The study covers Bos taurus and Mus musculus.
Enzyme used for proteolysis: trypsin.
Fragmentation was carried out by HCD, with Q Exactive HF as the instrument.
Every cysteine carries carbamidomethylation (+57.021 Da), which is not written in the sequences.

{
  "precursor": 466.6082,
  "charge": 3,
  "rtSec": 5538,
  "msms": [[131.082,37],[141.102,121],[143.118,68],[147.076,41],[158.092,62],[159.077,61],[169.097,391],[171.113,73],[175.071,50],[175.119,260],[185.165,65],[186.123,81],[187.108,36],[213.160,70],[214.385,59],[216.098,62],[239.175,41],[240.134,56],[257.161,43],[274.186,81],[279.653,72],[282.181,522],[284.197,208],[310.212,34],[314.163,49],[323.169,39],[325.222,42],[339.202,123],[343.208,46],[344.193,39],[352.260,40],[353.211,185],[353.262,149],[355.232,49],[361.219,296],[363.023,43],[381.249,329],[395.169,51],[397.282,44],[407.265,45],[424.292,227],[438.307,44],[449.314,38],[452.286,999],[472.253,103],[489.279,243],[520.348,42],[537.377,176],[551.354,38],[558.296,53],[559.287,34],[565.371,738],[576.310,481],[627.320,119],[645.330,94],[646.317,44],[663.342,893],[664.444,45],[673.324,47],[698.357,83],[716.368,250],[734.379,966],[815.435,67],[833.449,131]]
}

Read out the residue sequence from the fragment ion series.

A precursor at m/z 466.6082 with charge 3+ means a neutral mass of 1396.803 Da.

Beginning at water plus a proton (19.018), read the y ions from the C-terminus:
y1 175.119: +156.101 = R
y2 274.186: +99.067 = V
y3 361.219: +87.033 = S
y4 489.279: +128.060 = Q
y5 576.310: +87.031 = S
y6 663.342: +87.032 = S
y7 734.379: +71.037 = A
y8 833.449: +99.070 = V
Remaining mass between the last y ion and MH+: 564.36 = a stretch that the mass alone does not identify

b-ion ladder, read starting at the N-terminus, from a single proton (1.007):
b2 169.097: +168.090 = maybe A + P; order not shown
b3 282.181: +113.084 = L/I
b4 381.249: +99.068 = V
b5 452.286: +71.037 = A
b6 565.371: +113.085 = L/I
b7 664.444: +99.073 = V

These steps get as far as (168.090 Da)LVALVASSQSVR, leaving the gaps open. Any L could be I.

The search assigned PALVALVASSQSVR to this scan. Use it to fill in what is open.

168.090 = PA (calculated 168.090)
Its calculated mass is 1396.804 Da, and the precursor gives 1396.803.

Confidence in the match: secure
Annotated peaks: 131.082 -> int AS-CO, 141.102 -> a2, 143.118 -> int VA-CO, 147.076 -> int SS-CO, 158.092 -> y1-NH3, 159.077 -> int AS, 169.097 -> b2, 171.113 -> int VA, 175.071 -> int SS, 175.119 -> y1, 185.165 -> int LV-CO, 187.108 -> int SV, 213.160 -> int LV, 216.098 -> int SQ, 257.161 -> y2-NH3, 274.186 -> y2, 279.653 -> y5-H2O++, 282.181 -> b3, 284.197 -> int ALV, 323.169 -> y6-H2O++, 343.208 -> y3-H2O, 344.193 -> y3-NH3, 355.232 -> int ALVA, 361.219 -> y3, 381.249 -> b4, 397.282 -> int LVAL, 424.292 -> a5, 452.286 -> b5, 472.253 -> y4-NH3, 489.279 -> y4, 537.377 -> a6, 558.296 -> y5-H2O, 559.287 -> y5-NH3, 565.371 -> b6, 576.310 -> y5, 645.330 -> y6-H2O, 646.317 -> y6-NH3, 663.342 -> y6, 664.444 -> b7, 716.368 -> y7-H2O, 734.379 -> y7, 815.435 -> y8-H2O, 833.449 -> y8